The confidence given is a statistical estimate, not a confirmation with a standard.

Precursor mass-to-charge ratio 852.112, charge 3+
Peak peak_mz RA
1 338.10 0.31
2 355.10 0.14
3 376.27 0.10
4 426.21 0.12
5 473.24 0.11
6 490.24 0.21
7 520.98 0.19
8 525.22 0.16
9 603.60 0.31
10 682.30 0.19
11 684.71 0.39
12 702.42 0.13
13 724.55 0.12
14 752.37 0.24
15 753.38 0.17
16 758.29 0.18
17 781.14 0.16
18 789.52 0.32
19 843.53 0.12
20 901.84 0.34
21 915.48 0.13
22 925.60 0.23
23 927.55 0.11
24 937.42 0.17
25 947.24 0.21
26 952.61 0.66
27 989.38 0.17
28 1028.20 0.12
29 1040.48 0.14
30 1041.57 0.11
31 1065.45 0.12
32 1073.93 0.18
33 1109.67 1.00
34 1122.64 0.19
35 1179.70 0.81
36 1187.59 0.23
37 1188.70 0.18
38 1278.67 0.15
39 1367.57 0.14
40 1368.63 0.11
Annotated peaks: no ion series assigned
Assignment: unidentified
Precursor neutral mass: 2553.314 Da

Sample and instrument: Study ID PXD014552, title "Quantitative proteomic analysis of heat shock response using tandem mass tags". The sample was taken from Saccharomyces cerevisiae. Recorded for this sample: run type: fraction series; method: TMT 2-plex, multinotch SPS-MS3, Orbitrap Fusion; fraction: super-fraction 12. Fragment tolerance: 0.5 m/z.